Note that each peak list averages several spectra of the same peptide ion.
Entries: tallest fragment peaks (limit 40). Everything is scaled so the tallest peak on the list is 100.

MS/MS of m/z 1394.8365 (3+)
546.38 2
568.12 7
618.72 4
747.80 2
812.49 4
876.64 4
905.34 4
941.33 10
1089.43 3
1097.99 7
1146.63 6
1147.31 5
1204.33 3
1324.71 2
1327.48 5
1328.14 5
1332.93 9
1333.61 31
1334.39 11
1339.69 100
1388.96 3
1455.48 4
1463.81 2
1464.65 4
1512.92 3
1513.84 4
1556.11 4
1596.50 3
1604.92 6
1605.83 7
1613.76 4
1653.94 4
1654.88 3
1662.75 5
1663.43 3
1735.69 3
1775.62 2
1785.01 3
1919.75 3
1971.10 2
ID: (ac)-GMDVDEDDSDDDEEEDS(ph)EDEEEEET(ph)PK(ac)KPEPINK (0.15); or (ac)-GMDVDEDDSDDDEEEDS(ph)EDEEEEET(ph)PKK(ac)PEPINK (0.10); or (ac)-GMDVDEDDS(ph)DDDEEEDSEDEEEEET(ph)PKKPEPINK(ac) (0.10); or GMDVDEDDSDDDEEEDS(ph)EDEEEEET(ph)PK(ac)K(ac)PEPINK (0.05); or anything else (0.60)
Ions assigned (best match):
546.38 2 n/a
568.12 7 n/a
618.72 4 n/a
747.80 2 n/a
812.49 4 n/a
876.64 4 n/a
905.34 4 n/a
941.33 10 n/a
1089.43 3 n/a
1097.99 7 n/a
1146.63 6 n/a
1147.31 5 n/a
1204.33 3 n/a
1324.71 2 n/a
1327.48 5 n/a
1328.14 5 n/a
1332.93 9 n/a
1333.61 31 b12-18
1334.39 11 n/a
1339.69 100 n/a
1388.96 3 precursor-18^3+
1455.48 4 b24^2+
1463.81 2 n/a
1464.65 4 n/a
1512.92 3 n/a
1513.84 4 y12-18
1556.11 4 n/a
1596.50 3 n/a
1604.92 6 n/a
1605.83 7 n/a
1613.76 4 n/a
1653.94 4 n/a
1654.88 3 n/a
1662.75 5 n/a
1663.43 3 n/a
1735.69 3 n/a
1775.62 2 n/a
1785.01 3 n/a
1919.75 3 n/a
1971.10 2 n/a

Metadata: The sample was taken from Arabidopsis thaliana. The fragments were produced by CID. Fragment tolerance: 0.5 m/z.